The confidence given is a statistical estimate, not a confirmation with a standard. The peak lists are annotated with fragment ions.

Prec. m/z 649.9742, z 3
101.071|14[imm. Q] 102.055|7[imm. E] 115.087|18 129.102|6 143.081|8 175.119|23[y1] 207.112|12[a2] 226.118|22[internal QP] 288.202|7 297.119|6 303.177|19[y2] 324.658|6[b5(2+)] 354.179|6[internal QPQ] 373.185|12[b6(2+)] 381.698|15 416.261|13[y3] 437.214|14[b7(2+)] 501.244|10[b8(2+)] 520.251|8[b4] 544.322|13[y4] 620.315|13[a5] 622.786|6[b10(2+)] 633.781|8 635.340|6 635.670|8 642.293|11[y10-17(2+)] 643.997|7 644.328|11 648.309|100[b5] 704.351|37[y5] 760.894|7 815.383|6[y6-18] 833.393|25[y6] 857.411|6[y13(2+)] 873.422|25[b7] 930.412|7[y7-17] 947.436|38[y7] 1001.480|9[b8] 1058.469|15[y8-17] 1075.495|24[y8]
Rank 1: SFREQPQQNEC[+57.0215]QIQR
How sure: 0.99
Mods: carbamidomethylation on C11; Calculated monoisotopic mass: 1946.9017 Da; Precursor mass error: -0.5 ppm; Share of listed intensity explained: 82%; Bonds covered: 12 of 14; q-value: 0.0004; Termini: one end was not made by the enzyme

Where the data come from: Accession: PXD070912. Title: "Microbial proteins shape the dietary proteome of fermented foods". Experimental condition: material: tempeh; extract: SDS lysate, S-Trap tryptic peptides. The enzyme used for digestion was trypsin. MS instrument: Orbitrap Exploris 480 | fragmentation: HCD.